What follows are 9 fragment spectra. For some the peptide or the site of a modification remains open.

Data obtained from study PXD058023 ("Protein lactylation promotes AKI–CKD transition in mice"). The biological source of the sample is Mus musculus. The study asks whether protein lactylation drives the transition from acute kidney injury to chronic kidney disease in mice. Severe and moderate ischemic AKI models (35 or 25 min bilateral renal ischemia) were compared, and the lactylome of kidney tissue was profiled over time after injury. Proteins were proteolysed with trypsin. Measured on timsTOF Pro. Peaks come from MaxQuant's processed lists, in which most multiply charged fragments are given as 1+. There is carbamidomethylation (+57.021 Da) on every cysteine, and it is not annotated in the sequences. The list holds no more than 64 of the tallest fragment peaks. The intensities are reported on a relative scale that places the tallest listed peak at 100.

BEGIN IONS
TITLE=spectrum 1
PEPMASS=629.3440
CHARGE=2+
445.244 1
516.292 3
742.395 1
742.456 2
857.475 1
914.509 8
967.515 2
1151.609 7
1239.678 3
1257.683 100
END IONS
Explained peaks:
* 445.244 = y4
* 516.292 = y5
* 742.395 = b6
* 742.456 = y7
* 857.475 = y8
* 914.509 = y9
* 1257.683 = parent
Candidates, best first:
1. K[hydroxyisobutyryl]EGDLLAAQAR [tentative]

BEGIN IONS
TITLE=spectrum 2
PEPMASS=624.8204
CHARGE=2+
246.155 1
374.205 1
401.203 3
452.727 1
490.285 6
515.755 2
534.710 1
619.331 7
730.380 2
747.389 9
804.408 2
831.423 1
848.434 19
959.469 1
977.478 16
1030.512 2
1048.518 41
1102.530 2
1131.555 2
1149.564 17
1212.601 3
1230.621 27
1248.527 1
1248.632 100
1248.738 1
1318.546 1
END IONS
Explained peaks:
* 401.203 = b4
* 490.285 = y3
* 515.755 = y8-H2O^2+
* 619.331 = y4
* 747.389 = y5
* 848.434 = y6
* 959.469 = y7-H2O
* 977.478 = y7
* 1030.512 = y8-H2O
* 1048.518 = y8
* 1102.530 = b9
* 1131.555 = y9-H2O
* 1149.564 = y9
* 1248.632 = parent
Candidates, best first:
1. VTAETQEK[hydroxyisobutyryl]EK [good]
Precursor error: +1.4 ppm
Explained intensity: 84%
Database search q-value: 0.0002

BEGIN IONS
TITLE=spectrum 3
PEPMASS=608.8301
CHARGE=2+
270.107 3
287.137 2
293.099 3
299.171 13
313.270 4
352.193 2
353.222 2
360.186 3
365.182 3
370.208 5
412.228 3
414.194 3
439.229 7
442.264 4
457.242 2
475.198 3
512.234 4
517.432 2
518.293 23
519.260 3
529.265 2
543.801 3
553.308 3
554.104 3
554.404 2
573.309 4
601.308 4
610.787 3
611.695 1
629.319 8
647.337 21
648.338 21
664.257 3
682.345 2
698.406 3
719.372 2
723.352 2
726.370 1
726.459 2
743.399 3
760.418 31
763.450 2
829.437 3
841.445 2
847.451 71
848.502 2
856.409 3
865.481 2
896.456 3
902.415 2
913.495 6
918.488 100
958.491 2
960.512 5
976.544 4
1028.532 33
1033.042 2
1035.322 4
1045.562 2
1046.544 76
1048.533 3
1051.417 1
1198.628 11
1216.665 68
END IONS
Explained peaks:
* 287.137 = y2-NH3
* 299.171 = b3
* 352.193 = b4-H2O
* 370.208 = b4
* 439.229 = b5-H2O
* 457.242 = b5
* 518.293 = y3
* 573.309 = y9^2+
* 629.319 = y4-H2O
* 647.337 = y4
* 682.345 = b7-NH3
* 743.399 = y5-NH3
* 760.418 = y5
* 829.437 = y6-H2O
* 847.451 = y6
* 913.495 = b8
* 918.488 = y7
* 1028.532 = y8-H2O
* 1046.544 = y8
Candidates, best first:
1. AVQASIEK[hydroxyisobutyryl]ER [good]
Precursor error: -0.2 ppm
Explained intensity: 66%
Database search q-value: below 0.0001

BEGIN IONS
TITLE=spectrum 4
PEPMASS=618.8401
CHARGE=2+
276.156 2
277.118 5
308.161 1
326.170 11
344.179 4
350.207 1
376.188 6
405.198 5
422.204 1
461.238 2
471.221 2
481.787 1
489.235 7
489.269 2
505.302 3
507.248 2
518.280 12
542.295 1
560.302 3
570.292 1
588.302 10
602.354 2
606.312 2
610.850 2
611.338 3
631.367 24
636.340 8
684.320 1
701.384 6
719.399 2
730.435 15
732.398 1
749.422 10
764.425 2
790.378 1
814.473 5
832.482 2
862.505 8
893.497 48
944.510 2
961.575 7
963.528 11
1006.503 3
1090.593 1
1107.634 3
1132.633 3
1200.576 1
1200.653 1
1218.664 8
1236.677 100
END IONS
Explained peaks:
* 276.156 = y2
* 326.170 = b2-H2O
* 344.179 = b2
* 405.198 = y3
* 489.235 = b3-H2O
* 507.248 = b3
* 518.280 = y4
* 588.302 = b4-H2O
* 606.312 = b4
* 631.367 = y5
* 701.384 = b5-H2O
* 719.399 = b5
* 730.435 = y6
* 814.473 = b6-H2O
* 832.482 = b6
* 893.497 = y7
* 1107.634 = y8
* 1236.677 = parent
Candidates, best first:
1. EK[hydroxyisobutyryl]YVLLEEK [good]
Precursor error: +0.6 ppm
Explained intensity: 72%
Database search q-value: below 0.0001

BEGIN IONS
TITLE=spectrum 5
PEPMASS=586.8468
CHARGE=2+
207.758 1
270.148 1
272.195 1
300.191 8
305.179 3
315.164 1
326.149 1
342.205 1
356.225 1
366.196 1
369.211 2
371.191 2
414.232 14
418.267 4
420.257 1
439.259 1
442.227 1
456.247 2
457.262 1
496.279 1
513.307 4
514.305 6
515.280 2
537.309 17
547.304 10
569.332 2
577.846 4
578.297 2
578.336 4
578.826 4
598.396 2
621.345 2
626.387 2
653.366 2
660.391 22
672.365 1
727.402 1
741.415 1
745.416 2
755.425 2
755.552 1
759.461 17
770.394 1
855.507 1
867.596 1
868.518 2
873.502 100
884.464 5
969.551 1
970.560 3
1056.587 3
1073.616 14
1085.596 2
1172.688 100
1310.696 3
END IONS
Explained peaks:
* 272.195 = a2
* 300.191 = b2
* 305.179 = y3
* 315.164 = int K[Lactyl]N
* 369.211 = b6-H2O^2+
* 414.232 = b3
* 418.267 = y4
* 456.247 = int NVLE
* 457.262 = int LELT
* 496.279 = b4-NH3
* 513.307 = b4
* 537.309 = y9^2+
* 547.304 = y5
* 577.846 = parent-H2O^2+
* 578.336 = parent-NH3^2+
* 626.387 = b5
* 660.391 = y6
* 755.425 = b6
* 759.461 = y7
* 855.507 = y8-H2O
* 868.518 = b7
* 873.502 = y8
* 969.551 = b8
* 1056.587 = y9-NH3
* 1073.616 = y9
* 1172.688 = parent
Candidates, best first:
1. VK[Lactyl]NVLELTGK [good]
Precursor error: -1.9 ppm
Explained intensity: 86%
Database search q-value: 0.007
Termini: one end was not made by the enzyme

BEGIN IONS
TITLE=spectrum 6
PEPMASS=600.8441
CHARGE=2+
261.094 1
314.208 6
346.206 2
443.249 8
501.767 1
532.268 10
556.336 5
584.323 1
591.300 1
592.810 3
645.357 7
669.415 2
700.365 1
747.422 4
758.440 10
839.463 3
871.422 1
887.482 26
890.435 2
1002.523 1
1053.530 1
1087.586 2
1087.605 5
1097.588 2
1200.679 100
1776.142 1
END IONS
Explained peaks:
* 314.208 = b2
* 346.206 = y4
* 443.249 = b3
* 532.268 = y6
* 556.336 = b4
* 645.357 = y7
* 669.415 = b5
* 758.440 = y8
* 887.482 = y9
* 1087.605 = y10
* 1200.679 = parent
Candidates, best first:
1. LK[Lactyl]ELIGEAAGK [fair]

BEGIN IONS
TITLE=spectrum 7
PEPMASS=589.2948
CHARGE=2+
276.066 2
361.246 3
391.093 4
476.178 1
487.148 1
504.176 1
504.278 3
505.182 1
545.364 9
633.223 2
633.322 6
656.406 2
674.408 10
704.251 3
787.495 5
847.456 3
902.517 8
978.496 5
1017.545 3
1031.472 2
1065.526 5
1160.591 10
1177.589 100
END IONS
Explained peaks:
* 276.066 = b2
* 361.246 = y2
* 391.093 = b3
* 476.178 = a4
* 504.176 = b4
* 545.364 = y4
* 633.223 = b5
* 656.406 = y5-H2O
* 674.408 = y5
* 704.251 = b6
* 787.495 = y6
* 902.517 = y7
* 1017.545 = y8
* 1031.472 = b8
Candidates, best first:
1. CDDLEALK[hydroxyisobutyryl]K [good]
Precursor error: +4.6 ppm
Explained intensity: 29%
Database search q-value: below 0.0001

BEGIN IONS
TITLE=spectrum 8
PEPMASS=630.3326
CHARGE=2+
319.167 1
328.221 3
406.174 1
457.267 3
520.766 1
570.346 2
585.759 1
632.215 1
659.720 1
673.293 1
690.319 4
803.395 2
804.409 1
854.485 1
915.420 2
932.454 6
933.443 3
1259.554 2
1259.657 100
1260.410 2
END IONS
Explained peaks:
* 328.221 = b2
* 457.267 = b3
* 570.346 = b4
* 673.293 = y6-NH3
* 690.319 = y6
* 803.395 = y7
* 915.420 = y8-NH3
* 932.454 = y8
* 1259.657 = parent
Candidates, best first:
1. IK[hydroxyisobutyryl]EIQNTGDR [tentative]

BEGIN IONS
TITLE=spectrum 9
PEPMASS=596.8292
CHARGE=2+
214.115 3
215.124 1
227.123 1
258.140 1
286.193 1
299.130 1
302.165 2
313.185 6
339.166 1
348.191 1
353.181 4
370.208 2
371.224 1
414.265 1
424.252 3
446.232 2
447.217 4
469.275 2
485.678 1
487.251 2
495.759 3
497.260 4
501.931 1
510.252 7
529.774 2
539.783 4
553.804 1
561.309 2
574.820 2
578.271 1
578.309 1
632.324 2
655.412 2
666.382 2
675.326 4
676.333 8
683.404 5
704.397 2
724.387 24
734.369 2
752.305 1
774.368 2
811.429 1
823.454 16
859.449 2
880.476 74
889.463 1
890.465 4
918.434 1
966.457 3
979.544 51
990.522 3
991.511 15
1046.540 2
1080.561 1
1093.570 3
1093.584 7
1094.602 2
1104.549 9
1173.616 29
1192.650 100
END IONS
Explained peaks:
* 214.115 = b2
* 258.140 = y2-H2O
* 313.185 = b3
* 353.181 = b4-NH3
* 370.208 = b4
* 371.224 = int GVK[hydroxyisobutyryl]
* 469.275 = b5
* 510.252 = y4
* 655.412 = a6
* 666.382 = b6-NH3
* 683.404 = b6
* 724.387 = y5
* 823.454 = y6
* 880.476 = y7
* 979.544 = y8
* 1046.540 = b9
* 1093.584 = y9
* 1192.650 = parent
Candidates, best first:
1. VNVGVK[hydroxyisobutyryl]YAEK [good]
Precursor error: -5.1 ppm
Explained intensity: 68%
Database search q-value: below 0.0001